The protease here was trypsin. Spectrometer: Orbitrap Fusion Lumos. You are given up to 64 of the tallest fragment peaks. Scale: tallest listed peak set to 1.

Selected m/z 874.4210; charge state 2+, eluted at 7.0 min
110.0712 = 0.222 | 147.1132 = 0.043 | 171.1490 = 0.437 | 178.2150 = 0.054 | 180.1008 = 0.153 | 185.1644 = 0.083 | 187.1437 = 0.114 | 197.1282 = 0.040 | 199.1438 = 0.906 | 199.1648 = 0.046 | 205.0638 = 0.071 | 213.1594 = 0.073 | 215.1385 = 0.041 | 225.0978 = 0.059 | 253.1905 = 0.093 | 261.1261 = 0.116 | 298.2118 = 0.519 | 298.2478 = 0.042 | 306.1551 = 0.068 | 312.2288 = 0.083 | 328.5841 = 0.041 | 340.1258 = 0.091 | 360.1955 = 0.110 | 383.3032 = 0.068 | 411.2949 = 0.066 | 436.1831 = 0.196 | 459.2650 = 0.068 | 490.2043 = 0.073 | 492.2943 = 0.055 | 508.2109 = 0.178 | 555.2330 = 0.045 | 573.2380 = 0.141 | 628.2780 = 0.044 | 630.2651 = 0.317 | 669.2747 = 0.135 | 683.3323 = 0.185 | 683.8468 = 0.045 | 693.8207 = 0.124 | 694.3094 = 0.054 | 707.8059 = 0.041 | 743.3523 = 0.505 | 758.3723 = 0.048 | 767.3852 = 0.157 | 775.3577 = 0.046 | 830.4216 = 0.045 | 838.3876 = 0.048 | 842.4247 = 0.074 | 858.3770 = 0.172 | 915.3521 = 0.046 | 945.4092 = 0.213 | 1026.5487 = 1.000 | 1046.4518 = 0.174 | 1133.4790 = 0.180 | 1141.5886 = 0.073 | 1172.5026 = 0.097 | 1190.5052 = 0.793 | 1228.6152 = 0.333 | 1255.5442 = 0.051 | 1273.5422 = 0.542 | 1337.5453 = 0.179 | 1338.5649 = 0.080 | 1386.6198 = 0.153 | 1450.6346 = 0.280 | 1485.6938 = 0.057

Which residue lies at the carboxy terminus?
That is lysine (K).

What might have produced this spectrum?
VVVLM[+15.9949]GSTSDLGHC[+57.0215]EK (confidence 0.99)

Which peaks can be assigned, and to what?
147.1132 = y1, 436.1831 = y3, 573.2380 = y4, 630.2651 = y5, 743.3523 = y6, 858.3770 = y7, 945.4092 = y8, 1046.4518 = y9, 1133.4790 = y10, 1190.5052 = y11, 1337.5453 = y12, 669.2747 = y12^2, 1450.6346 = y13, 775.3577 = y14^2, 199.1438 = b2, 298.2118 = b3, 411.2949 = b4, 555.2330 = y4-H2O, 1172.5026 = y11-H2O, 1273.5422 = y12-CH4SO, 1386.6198 = y13-CH4SO, 1485.6938 = y14-CH4SO, 171.1490 = a2, 383.3032 = a4, 842.4247 = p-CH4SO^2, 185.1644 = int VL-CO, 205.0638 = int M[+15.9949]G, 213.1594 = int VL, 261.1261 = int LM[+15.9949], 312.2288 = int VVL, 360.1955 = int VLM[+15.9949], 459.2650 = int VVLM[+15.9949], 110.0712 = imm(H)